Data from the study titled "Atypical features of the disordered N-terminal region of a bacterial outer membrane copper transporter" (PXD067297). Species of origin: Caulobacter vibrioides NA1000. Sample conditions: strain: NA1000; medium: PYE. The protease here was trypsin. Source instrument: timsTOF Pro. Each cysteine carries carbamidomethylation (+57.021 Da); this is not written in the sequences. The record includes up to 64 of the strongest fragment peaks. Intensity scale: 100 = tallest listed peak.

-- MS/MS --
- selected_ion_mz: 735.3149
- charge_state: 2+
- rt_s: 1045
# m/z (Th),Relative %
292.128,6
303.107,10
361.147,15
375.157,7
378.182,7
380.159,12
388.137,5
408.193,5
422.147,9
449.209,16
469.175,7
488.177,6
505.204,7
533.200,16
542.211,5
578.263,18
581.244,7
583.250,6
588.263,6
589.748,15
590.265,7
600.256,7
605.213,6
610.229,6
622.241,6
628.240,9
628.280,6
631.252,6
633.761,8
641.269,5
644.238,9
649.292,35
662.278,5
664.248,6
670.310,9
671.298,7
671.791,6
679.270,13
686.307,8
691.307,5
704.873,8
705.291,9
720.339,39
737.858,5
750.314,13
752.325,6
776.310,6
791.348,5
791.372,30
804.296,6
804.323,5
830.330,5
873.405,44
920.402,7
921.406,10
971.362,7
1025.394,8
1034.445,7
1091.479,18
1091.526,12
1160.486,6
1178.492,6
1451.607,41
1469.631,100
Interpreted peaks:
y_3 378.182
y_4 449.209
y_5 578.263
y_6 649.292
y_7 720.339
y_8 791.372
y_9 920.402
y_10 1034.445
y_11 1091.479
y_12 1178.492
y_12²⁺ 589.748
y_13²⁺ 671.298
b_3 292.128
b_7 679.270
b_8 750.314
y_12-H2O 1160.486
y_12-NH3²⁺ 581.244
y_13-H2O²⁺ 662.278
b_4-H2O 361.147
b_6-NH3 533.200
b_9-NH3 804.323
precursor 1469.631
First choice: AGYSGNEAAAEACAK
Reliability: 99%
Cleavages seen: 11 of 14
Specificity: one end was not made by the enzyme
Order not fixed by the main ion series: A1-G2, C13-K15